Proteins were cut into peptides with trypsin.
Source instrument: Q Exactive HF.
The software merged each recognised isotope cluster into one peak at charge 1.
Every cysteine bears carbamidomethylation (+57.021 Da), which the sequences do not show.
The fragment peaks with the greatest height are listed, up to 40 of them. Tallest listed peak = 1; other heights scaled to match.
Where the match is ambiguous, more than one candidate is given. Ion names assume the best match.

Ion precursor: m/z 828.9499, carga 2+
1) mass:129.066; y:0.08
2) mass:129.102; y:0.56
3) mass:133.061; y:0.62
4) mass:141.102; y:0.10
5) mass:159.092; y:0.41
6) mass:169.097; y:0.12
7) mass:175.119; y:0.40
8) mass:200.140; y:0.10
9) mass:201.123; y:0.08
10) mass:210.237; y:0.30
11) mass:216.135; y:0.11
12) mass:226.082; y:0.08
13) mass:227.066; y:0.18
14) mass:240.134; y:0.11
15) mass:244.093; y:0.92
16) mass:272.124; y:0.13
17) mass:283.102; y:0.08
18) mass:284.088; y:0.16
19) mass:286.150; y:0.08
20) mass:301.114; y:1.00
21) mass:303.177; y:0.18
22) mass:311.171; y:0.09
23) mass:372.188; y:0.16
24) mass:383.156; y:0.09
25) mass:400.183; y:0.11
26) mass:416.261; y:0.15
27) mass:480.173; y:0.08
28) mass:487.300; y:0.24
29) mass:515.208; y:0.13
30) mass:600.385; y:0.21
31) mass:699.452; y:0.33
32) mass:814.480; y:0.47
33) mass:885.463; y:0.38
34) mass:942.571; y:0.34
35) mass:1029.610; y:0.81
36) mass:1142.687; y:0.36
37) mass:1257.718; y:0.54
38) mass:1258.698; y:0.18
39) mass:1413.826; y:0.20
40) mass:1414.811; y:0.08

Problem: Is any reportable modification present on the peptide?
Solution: None.

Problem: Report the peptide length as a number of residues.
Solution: Number of residues: 15.

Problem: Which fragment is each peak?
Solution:
- 301.114: b3
- 244.093: b2
- 1029.610: y9
- 1257.718: y11
- 814.480: y7
- 175.119: y1
- 1142.687: y10
- 942.571: y8
- 699.452: y6
- 487.300: y4
- 600.385: y5
- 1413.826: y13
- 303.177: y2
- 227.066: b2-NH3
- 284.088: b3-NH3
- 372.188: a4
- 416.261: y3
- 272.124: internal-GVD
- 515.208: b5
- 400.183: b4
- 216.135: internal-SK
- 383.156: b4-NH3
- 286.150: y2-NH3
- 283.102: b3-H2O
- 226.082: b2-H2O
- 201.123: internal-LS

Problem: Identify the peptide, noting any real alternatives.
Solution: DQGVDLSKDVLALQR, 99%

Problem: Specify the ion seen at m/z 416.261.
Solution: m/z: 416.261 | Ion: y3 | Description: the last 3 residues (LQR), charge 1+

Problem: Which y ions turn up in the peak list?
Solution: y1, y2, y3, y4, y5, y6, y7, y8, y9, y10, y11 and y13.